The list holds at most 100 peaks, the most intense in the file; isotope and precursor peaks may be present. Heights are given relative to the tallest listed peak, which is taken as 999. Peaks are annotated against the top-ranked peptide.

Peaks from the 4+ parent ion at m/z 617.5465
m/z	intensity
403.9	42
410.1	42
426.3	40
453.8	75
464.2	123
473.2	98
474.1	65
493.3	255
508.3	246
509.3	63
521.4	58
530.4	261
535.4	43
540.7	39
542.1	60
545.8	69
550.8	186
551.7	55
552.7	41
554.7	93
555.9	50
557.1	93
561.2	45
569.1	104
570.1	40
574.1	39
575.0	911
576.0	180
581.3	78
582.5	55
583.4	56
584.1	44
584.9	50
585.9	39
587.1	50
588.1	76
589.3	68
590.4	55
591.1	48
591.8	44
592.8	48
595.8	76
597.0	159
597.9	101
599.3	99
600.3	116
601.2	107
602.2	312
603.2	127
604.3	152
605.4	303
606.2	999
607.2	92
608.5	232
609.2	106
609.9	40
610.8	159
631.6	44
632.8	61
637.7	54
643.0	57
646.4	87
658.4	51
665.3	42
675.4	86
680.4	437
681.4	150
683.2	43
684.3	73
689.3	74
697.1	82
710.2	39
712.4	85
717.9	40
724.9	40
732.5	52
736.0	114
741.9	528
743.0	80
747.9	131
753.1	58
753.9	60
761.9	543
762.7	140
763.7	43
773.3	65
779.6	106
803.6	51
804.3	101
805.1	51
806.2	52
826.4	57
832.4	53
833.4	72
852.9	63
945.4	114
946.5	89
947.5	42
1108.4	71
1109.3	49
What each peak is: 493.3 -> y8²⁺ | 550.8 -> y9²⁺ | 680.4 -> y11²⁺ | 761.9 -> y12²⁺ | 747.9 -> y19³⁺ | 557.1 -> b5 | 658.4 -> b6 | 945.4 -> b9 | 554.7 -> b10²⁺ | 741.9 -> b13²⁺
First choice: ILAQMTGTEYMQDPDEEALRR
Confidence: 99%
Modifications: none | Molecular formula: C103H167N29O37S2 | Calculated monoisotopic mass: 2466.1519 Da | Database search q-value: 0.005 | Observed mass: 2466.157 Da | Order taken from the database: A3-M5, G7-E9, M11-Q12, P14-R21

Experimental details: Digestion: trypsin. The technique used to fragment the peptides was CID. The fragment scans are low resolution (about ±0.5 m/z).